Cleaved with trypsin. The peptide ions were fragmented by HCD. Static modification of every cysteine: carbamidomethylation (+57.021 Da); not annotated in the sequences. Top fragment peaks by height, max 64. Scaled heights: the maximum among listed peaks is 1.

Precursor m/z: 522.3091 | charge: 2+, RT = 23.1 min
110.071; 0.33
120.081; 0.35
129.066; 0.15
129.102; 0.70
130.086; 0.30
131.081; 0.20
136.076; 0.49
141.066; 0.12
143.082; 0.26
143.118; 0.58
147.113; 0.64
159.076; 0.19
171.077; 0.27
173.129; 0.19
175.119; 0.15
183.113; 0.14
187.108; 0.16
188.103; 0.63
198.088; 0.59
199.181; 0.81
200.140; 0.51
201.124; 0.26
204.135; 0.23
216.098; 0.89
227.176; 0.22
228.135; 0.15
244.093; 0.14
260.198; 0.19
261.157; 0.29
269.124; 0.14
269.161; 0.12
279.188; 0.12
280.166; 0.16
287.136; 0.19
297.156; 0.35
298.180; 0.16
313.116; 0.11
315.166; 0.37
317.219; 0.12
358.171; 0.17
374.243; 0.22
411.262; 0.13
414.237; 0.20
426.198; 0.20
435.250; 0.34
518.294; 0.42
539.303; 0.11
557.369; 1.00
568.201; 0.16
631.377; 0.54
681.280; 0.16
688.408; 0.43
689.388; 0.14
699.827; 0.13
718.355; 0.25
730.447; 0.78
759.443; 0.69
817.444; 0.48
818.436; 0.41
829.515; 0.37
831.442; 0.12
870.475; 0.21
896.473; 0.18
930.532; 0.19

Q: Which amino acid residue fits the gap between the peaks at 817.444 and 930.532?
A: Gap of 113.088 observed, consistent with residue mass 113.084 for leucine or isoleucine (L/I).

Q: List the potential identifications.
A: IIDQSIINK
Est. probability: 98%

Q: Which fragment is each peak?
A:
ion	m/z
y1-H2O	129.102
y1-NH3	130.086
y1	147.113
a2	199.181
b2	227.176
y2	261.157
y3	374.243
y7	817.444
y8	930.532
Probably co-isolated: ASQAMPTVIK, charge 2, m/z 523.29; its peaks: b2 159.076, y2 260.198, b3 287.136, b4 358.171, y5 557.369, y6 688.408, y7 759.443